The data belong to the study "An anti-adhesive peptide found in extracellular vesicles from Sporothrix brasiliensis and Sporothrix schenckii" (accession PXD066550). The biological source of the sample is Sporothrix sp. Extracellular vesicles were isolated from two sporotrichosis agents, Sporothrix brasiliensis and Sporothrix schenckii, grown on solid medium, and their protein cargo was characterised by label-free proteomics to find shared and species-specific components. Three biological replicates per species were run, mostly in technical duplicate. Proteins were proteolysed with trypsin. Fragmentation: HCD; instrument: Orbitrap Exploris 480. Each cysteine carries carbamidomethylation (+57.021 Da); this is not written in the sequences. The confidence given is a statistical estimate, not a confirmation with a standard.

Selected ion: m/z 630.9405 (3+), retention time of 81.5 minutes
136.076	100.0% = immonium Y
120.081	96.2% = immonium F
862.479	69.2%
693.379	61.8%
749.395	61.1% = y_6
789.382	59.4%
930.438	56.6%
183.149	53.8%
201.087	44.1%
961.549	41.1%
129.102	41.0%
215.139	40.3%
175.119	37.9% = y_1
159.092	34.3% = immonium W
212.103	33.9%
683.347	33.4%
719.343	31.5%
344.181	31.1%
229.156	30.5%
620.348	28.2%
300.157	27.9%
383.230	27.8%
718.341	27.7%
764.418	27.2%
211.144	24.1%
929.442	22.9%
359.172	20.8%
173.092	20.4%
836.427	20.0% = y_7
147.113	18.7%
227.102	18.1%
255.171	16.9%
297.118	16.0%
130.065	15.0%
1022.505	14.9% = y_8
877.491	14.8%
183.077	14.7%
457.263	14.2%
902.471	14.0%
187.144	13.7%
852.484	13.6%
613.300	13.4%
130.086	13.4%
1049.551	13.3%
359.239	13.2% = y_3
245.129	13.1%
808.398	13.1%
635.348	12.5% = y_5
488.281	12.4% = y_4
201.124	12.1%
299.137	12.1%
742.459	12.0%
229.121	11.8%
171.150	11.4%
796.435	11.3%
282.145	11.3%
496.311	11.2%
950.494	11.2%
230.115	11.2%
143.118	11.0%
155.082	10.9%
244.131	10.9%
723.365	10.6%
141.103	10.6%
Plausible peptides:
- YNM[Oxidation]CHFWSNFEIAR | 99%
Calculated mass: 1889.7978 Da; Precursor mass error: +1.0 ppm
Another precursor seems to contribute: EAVVLEANFLR [z=2] - b_2 201.09, b_3 300.16, y_5 620.35, y_7 862.48, y_8 961.55